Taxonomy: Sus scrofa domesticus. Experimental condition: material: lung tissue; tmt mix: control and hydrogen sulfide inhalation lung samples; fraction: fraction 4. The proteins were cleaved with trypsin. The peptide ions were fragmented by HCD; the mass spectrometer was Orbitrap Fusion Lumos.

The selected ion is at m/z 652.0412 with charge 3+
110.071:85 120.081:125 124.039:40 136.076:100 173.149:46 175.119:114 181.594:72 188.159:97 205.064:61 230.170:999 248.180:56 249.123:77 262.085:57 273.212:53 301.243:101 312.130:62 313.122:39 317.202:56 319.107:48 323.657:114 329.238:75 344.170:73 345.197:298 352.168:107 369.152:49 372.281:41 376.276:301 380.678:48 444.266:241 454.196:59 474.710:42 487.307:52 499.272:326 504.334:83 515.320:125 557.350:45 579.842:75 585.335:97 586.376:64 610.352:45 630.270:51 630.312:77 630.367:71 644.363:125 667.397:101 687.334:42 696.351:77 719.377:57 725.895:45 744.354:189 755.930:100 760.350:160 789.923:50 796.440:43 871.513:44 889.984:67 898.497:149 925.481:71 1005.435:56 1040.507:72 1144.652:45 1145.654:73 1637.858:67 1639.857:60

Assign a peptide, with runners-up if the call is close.
* (+229.16)-VDLK(+229.16)DEEYQK(+229.16), probability 0.99

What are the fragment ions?
- Y immonium, 136.08
- cleaved tag, 230.17
- a1+, 301.24
- b1+, 329.24
- y1+, 376.28
- b2+, 444.27
- y2-NH3+, 487.31
- y2+, 504.33
- b5++, 515.32
- b3+, 557.35
- b6++, 579.84
- internal DLK(+229.16), 586.38
- b7++, 644.36
- y3+, 667.40
- b8++, 725.90
- y8++, 755.93
- b9++, 789.92
- y4+, 796.44
- y5+, 925.48
- y6+, 1040.51

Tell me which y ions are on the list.
y1, y2, y3, y4, y5, y6 and y8.